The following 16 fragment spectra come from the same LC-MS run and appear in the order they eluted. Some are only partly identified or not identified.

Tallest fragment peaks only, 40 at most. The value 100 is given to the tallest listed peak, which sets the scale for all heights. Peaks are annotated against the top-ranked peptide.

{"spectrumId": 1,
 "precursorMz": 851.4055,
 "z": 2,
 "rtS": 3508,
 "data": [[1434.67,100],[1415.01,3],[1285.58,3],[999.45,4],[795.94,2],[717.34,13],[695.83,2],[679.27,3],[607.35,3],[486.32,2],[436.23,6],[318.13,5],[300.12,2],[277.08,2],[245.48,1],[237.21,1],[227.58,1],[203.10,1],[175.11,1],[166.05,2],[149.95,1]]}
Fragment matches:
m/z 166.05: y1 +M(ox)
m/z 679.27: y6
m/z 1285.58: y12
m/z 203.10: b2 +TT
m/z 318.13: b3 +D
m/z 277.08: y2-18
m/z 300.12: b3-18
m/z 175.11: a2
Hits:
- TTDVTGVVHLPEGTEM(ox) - 85%
Formula: C71H116N18O28S
Neutral mass: 1700.796 Da

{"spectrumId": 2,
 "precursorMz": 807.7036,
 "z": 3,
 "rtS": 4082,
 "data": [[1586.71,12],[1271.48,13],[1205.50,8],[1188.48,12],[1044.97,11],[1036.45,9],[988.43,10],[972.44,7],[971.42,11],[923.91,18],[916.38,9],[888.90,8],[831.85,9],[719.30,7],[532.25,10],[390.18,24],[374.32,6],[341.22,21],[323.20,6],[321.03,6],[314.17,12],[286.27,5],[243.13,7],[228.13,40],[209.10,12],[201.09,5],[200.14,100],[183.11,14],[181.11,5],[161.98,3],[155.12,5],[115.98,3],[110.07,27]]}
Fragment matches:
m/z 1586.71: y14
m/z 228.13: b2 +IN
m/z 1036.45: b9
m/z 200.14: a2
Hits:
- INDLYSESNTTYKDDNDITSI - 60%
Neutral mass: 2420.089 Da

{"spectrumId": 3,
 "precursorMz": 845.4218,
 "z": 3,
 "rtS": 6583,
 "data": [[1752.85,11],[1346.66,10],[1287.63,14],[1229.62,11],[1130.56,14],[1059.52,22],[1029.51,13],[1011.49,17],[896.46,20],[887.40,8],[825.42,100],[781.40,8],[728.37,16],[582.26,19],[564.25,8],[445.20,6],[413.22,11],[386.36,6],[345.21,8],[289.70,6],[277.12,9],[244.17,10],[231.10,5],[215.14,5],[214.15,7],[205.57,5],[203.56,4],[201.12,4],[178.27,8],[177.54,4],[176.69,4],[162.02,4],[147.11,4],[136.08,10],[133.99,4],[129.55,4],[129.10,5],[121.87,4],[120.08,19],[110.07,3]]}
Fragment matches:
m/z 147.11: y1 +K
m/z 244.17: y2 +P
m/z 728.37: y6
m/z 825.42: y7 +P
m/z 413.22: y7^2+
m/z 896.46: y8 +A
m/z 1059.52: y9 +Y
m/z 1130.56: y10 +A
m/z 1229.62: y11 +V
m/z 1029.51: b9
m/z 129.10: y1-18
m/z 781.40: b7-18
m/z 1011.49: b9-18
m/z 214.15: a2
m/z 201.12: int. TV
m/z 215.14: int. LT
m/z 231.10: int. TE
m/z 277.12: int. EF
m/z 445.20: int. TVDE
m/z 582.26: int. PPYSH
m/z 110.07: imm. H
m/z 120.08: imm. F
m/z 136.08: imm. Y
Hits:
- QLTVDELTEFEVAYAPPYSHPK - 90%
Formula: C117H172N26O37
Neutral mass: 2533.244 Da

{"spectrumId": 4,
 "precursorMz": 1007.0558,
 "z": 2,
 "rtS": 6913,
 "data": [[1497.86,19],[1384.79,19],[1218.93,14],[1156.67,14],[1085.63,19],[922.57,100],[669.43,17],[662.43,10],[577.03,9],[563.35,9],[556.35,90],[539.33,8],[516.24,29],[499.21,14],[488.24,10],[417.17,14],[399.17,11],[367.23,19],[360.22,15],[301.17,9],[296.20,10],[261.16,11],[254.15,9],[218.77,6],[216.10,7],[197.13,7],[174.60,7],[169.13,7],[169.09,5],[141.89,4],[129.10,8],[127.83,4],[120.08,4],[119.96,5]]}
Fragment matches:
m/z 261.16: y2 +NK
m/z 360.22: y3 +V
m/z 556.35: y5 +PV
m/z 669.43: y6 +L
m/z 922.57: y9 +PGV
m/z 1085.63: y10 +Y
m/z 1156.67: y11 +A
m/z 1384.79: y13 +DL
m/z 1497.86: y14 +I
m/z 417.17: b4
m/z 516.24: b5 +V
m/z 129.10: y1-18
m/z 399.17: b4-18
m/z 499.21: b5-17
m/z 169.13: int. PV-28
m/z 197.13: int. PV
m/z 216.10: int. NT
m/z 254.15: int. PGV
m/z 296.20: int. PVV
m/z 367.23: int. PGVL
Hits:
- SNTNVIDLAYPGVLPVVNK - 99%
Formula: C91H149N23O28
Neutral mass: 2012.097 Da

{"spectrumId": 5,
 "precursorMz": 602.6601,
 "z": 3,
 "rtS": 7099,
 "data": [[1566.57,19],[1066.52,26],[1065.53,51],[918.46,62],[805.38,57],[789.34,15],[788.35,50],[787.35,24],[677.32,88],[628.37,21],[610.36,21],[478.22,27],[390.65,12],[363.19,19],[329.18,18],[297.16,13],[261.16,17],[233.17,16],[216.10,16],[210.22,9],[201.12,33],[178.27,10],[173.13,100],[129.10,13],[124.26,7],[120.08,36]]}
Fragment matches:
m/z 363.19: y3 +SEK
m/z 478.22: y4 +D
m/z 677.32: y6 +AQ
m/z 805.38: y7 +Q
m/z 918.46: y8 +L
m/z 1065.53: y9 +F
m/z 201.12: b2 +SI
m/z 628.37: b6
m/z 129.10: y1-18
m/z 787.35: y7-18
m/z 788.35: y7-17
m/z 610.36: b6-18
m/z 173.13: a2
m/z 216.10: int. SQ
m/z 233.17: int. LF-28
m/z 261.16: int. LF
m/z 329.18: int. SQL
m/z 120.08: imm. F
Hits:
- SIVSQLLFLQAQDSEK - 99%
Formula: C80H132N20O27
Neutral mass: 1804.958 Da

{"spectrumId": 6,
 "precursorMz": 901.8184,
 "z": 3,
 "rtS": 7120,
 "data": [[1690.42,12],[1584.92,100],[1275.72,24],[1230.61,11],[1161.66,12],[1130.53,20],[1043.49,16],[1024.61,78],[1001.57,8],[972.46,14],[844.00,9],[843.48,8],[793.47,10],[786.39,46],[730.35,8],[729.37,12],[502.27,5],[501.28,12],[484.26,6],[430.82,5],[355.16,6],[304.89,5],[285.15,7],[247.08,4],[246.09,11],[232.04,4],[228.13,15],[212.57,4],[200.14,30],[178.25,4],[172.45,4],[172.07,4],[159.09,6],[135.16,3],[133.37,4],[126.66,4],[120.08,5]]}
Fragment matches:
m/z 1024.61: y10
m/z 1161.66: y11 +H
m/z 1275.72: y12 +N
m/z 1584.92: y15 +PVI
m/z 843.48: y16^2+ +T
m/z 228.13: b2 +NI
m/z 285.15: b3 +G
m/z 355.16: b4-17
m/z 200.14: a2
m/z 120.08: imm. F
m/z 159.09: imm. W
Hits:
- NIGSAGGQWFTPVINHPEVAILGIGR - 90%
Formula: C123H191N35O34
Neutral mass: 2702.433 Da

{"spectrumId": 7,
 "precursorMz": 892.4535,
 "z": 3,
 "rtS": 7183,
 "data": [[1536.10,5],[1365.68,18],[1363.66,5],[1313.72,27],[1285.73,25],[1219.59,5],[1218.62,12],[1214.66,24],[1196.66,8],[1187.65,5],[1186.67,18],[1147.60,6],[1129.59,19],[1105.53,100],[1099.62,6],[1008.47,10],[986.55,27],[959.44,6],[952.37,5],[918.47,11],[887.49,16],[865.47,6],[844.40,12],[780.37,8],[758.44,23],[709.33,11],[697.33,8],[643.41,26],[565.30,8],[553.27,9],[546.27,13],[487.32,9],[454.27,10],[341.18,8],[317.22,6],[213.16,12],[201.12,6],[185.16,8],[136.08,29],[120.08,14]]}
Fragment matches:
m/z 546.27: y4
m/z 709.33: y5 +Y
m/z 780.37: y6 +A
m/z 1008.47: y8 +DI
m/z 1105.53: y9 +P
m/z 553.27: y9^2+
m/z 1218.62: y10 +L
m/z 1365.68: y11 +F
m/z 213.16: b2 +VL
m/z 1147.60: b10
m/z 865.47: b8-18
m/z 1129.59: b10-18
m/z 565.30: b10-18^2+
m/z 185.16: a2
m/z 697.33: int. PDIAYH
m/z 120.08: imm. F
m/z 136.08: imm. Y
Hits:
- VLIK(ac)NDGTYTYFLPDIAYHFDK - 30%
Neutral mass: 2674.339 Da

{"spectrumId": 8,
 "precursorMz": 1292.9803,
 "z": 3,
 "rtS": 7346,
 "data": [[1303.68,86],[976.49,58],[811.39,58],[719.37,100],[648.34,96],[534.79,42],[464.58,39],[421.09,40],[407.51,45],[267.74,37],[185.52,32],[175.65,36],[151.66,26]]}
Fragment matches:
m/z 648.34: y6
m/z 719.37: y7 +A
m/z 976.49: y9 +AW
m/z 1303.68: y12 +VVE
m/z 811.39: b13^2+
Hits:
- QIEINPFHQQEEQVAALQQENVVVEAWAPFAEGK - 60%
Neutral mass: 3875.919 Da

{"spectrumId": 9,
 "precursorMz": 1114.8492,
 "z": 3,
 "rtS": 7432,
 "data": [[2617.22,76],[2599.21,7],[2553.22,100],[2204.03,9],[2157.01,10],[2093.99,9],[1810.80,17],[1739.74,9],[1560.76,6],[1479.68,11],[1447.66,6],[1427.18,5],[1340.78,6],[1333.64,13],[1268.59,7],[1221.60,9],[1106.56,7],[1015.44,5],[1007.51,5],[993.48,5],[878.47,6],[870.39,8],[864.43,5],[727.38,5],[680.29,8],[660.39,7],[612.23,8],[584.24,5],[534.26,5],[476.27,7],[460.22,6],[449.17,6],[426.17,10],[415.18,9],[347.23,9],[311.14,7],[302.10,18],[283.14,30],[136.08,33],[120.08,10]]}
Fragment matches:
m/z 347.23: y3 +TVK
m/z 476.27: y4 +E
m/z 660.39: y6 +AL
m/z 878.47: y8 +AM(ox)
m/z 1007.51: y9 +E
m/z 2617.22: y23
m/z 311.14: b2 +YF
m/z 426.17: b3 +D
m/z 612.23: b5 +GE
m/z 1447.66: y13-64
m/z 2553.22: y23-64
m/z 2599.21: y23-18
m/z 283.14: a2
m/z 584.24: a5
m/z 302.10: int. DGE
m/z 415.18: int. DGEL
m/z 449.17: int. FDGE
m/z 460.22: int. PAYQ
m/z 120.08: imm. F
m/z 136.08: imm. Y
Hits:
- YFDGELPAYQGPLHELDEEMEAM(ox)ALETVK picked at isotope +1 - 90%
Formula: C148H221N33O51S2
Neutral mass: 3341.526 Da (M+1 peak)

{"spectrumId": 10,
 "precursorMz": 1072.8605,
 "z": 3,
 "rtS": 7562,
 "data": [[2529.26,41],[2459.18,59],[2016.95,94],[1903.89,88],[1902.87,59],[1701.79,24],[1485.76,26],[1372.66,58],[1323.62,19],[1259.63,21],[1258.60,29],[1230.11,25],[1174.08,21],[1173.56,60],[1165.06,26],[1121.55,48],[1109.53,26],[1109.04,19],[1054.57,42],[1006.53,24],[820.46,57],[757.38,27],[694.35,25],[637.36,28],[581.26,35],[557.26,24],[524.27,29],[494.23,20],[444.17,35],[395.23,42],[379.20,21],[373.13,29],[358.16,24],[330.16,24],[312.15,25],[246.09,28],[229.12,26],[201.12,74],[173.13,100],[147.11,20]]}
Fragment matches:
m/z 147.11: y1 +K
m/z 379.20: y3 +MT
m/z 494.23: y4 +D
m/z 581.26: y5 +S
m/z 694.35: y6 +L
m/z 1006.53: y9 +ALQ
m/z 1121.55: y10 +D
m/z 1258.60: y11 +H
m/z 1372.66: y12 +N
m/z 1485.76: y13 +I
m/z 1701.79: y15 +TD
m/z 1903.89: y17 +SD
m/z 2016.95: y18 +I
m/z 1109.04: y20^2+ +SI
m/z 1173.56: y21^2+ +E
m/z 2459.18: y22 +I
m/z 1230.11: y22^2+
m/z 201.12: b2 +SI
m/z 757.38: b7
m/z 1165.06: y21-17^2+
m/z 173.13: a2
m/z 229.12: int. ID
m/z 312.15: int. IES-18
m/z 330.16: int. IES
m/z 358.16: int. IDE
m/z 373.13: int. DEQ
m/z 444.17: int. DEQA
Hits:
- SIIDEQAIESIISDTDINHDALQLSDMTK picked at isotope +1 - 99%
Formula: C135H223N35O53S
Neutral mass: 3215.560 Da (M+1 peak)

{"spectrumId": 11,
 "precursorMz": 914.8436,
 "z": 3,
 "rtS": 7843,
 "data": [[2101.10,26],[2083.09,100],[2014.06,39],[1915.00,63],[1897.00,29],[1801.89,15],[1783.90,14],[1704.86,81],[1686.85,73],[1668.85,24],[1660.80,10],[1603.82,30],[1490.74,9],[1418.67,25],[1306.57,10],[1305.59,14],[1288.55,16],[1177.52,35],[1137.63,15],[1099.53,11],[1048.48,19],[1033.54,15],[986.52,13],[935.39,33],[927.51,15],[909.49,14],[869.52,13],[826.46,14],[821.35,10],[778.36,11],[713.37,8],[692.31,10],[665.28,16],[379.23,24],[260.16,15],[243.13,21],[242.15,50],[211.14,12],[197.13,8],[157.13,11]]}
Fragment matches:
m/z 260.16: y2 +QL
m/z 665.28: b6
m/z 778.36: b7 +I
m/z 1490.74: b13
m/z 1603.82: b14 +L
m/z 1704.86: b15 +T
m/z 1801.89: b16 +P
m/z 1915.00: b17 +L
m/z 2014.06: b18 +V
m/z 2101.10: b19 +S
m/z 242.15: y2-18
m/z 243.13: y2-17
m/z 1686.85: b15-18
m/z 1783.90: b16-18
m/z 1897.00: b17-18
m/z 2083.09: b19-18
m/z 211.14: int. IP
m/z 713.37: int. PHVHEL
Hits:
- EGDTYVIPHVHELLTPLVSVVALQL - 90%
Formula: C127H204N30O37
Neutral mass: 2741.509 Da

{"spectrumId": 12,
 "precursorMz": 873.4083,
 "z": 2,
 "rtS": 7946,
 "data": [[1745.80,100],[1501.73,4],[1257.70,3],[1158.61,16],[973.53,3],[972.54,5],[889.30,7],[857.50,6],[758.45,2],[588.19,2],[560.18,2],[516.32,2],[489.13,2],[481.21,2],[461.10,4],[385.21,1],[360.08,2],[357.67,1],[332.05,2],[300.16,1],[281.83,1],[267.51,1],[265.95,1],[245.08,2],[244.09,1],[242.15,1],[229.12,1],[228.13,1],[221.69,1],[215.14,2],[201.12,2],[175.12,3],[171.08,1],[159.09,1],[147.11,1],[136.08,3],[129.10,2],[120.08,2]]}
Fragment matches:
m/z 175.12: y1 +R
m/z 516.32: y4 +EVI
m/z 758.45: y6 +LE
m/z 857.50: y7 +V
m/z 972.54: y8 +D
m/z 1158.61: y9 +W
m/z 1501.73: y12 +DEV
m/z 360.08: b3 +M(ox)D(-h2o)D
m/z 489.13: b4 +E
m/z 588.19: b5 +V
m/z 889.30: b7 +WD
m/z 1745.80: parent
m/z 159.09: imm. W
Hits:
- M(ox)D(-h2o)DEVWDVLEEVIR - 65%
- M(ox)DD(-h2o)EVWDVLEEVIR - 20%
Neutral mass: 1744.802 Da

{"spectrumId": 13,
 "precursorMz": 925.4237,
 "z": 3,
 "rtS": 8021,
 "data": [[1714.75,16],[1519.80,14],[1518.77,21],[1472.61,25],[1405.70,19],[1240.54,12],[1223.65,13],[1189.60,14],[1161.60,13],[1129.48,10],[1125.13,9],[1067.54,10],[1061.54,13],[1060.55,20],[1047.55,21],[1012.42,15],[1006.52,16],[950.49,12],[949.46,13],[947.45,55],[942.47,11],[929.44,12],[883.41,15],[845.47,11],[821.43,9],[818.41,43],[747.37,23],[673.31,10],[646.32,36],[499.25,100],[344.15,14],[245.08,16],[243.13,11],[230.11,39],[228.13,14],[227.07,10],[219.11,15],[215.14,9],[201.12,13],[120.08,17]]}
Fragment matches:
m/z 499.25: y5
m/z 646.32: y6 +F
m/z 747.37: y7 +T
m/z 818.41: y8 +A
m/z 947.45: y9 +E
m/z 1060.55: y10 +I
m/z 245.08: b2 +ED
m/z 344.15: b3 +V
m/z 1012.42: b9
m/z 1472.61: b13
m/z 1714.75: b15 +IE
m/z 929.44: y9-18
m/z 227.07: b2-18
m/z 215.14: int. IT
m/z 243.13: int. IE
m/z 120.08: imm. F
Hits:
- EDVMDGVEHMITDIEIEATFPD(-h2o)GTK - 20%
- EDVMDGVEHMITDIEIEATFPDGT(-h2o)K - 15%
Neutral mass: 2773.249 Da

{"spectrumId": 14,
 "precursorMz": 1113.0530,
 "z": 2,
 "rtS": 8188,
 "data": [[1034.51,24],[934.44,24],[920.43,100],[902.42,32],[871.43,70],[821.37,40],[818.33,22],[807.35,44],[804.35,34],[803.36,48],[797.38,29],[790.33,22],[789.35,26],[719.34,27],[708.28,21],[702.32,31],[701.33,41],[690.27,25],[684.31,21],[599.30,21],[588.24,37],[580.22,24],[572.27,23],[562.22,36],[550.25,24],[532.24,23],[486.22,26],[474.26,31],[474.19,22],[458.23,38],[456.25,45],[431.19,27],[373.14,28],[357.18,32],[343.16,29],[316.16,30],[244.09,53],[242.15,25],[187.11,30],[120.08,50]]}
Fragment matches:
m/z 474.26: y4
m/z 187.11: b2 +VS
m/z 550.25: b5 +FTD
m/z 807.35: b7 +EQ
m/z 920.43: b8 +L
m/z 456.25: y4-18
m/z 316.16: b3-18
m/z 532.24: b5-18
m/z 789.35: b7-18
m/z 790.33: b7-17
m/z 902.42: b8-18
m/z 343.16: int. QDV
m/z 357.18: int. IEN
m/z 373.14: int. DEQ
m/z 486.22: int. DEQL
m/z 120.08: imm. F
Hits:
- VSFTDEQLIENFNTLQDVL - 90%
Formula: C99H153N23O35
Neutral mass: 2224.091 Da

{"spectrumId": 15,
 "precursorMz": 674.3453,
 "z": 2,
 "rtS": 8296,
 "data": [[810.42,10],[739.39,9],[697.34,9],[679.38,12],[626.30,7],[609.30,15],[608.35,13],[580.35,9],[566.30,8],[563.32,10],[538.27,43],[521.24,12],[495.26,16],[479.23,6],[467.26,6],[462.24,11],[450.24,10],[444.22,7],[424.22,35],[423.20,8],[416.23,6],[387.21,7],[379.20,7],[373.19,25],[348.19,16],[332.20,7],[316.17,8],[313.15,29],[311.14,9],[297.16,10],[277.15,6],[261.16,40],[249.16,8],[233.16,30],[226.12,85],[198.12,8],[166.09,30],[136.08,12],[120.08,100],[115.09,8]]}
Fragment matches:
m/z 166.09: y1 +F
m/z 313.15: y2 +F
m/z 538.27: y4 +PQ
m/z 609.30: y5 +A
m/z 261.16: b2 +LF
m/z 424.22: b3 +Y
m/z 608.35: b5 +LA
m/z 739.39: b6 +M
m/z 810.42: b7 +A
m/z 423.20: y3-18
m/z 521.24: y4-17
m/z 233.16: a2
m/z 580.35: a5
m/z 198.12: int. PQ-28
m/z 226.12: int. PQ
m/z 249.16: int. YL-28
m/z 277.15: int. YL
m/z 297.16: int. APQ
m/z 311.14: int. FY
m/z 316.17: int. LAM
m/z 348.19: int. YLA
m/z 373.19: int. PQF
m/z 387.21: int. LAMA
m/z 444.22: int. APQF
m/z 479.23: int. YLAM
m/z 495.26: int. FYLA
m/z 120.08: imm. F
m/z 136.08: imm. Y
Hits:
- LFYLAMAPQFF - 98%
Formula: C69H94N12O14S
Neutral mass: 1346.676 Da

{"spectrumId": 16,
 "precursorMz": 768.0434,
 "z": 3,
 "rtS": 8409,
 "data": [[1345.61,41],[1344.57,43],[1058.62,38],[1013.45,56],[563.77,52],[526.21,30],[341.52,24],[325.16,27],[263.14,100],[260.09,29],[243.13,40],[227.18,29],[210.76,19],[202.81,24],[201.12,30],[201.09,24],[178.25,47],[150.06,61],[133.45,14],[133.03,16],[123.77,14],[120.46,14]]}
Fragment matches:
m/z 150.06: y1 +M
m/z 263.14: y2 +L
m/z 243.13: b2 +IE
m/z 1013.45: b9
m/z 260.09: int. SDG
Hits:
- IENQEGIDNIAEILEVSDGLM - 60%
Neutral mass: 2301.108 Da

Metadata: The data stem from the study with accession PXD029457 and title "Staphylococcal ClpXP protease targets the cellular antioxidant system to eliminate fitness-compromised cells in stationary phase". The origin of the sample is Staphylococcus aureus. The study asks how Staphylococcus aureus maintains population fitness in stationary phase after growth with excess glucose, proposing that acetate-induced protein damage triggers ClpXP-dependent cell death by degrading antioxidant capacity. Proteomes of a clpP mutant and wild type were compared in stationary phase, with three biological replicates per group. The proteins had been digested by trypsin. Analysis was carried out on Orbitrap Fusion Lumos.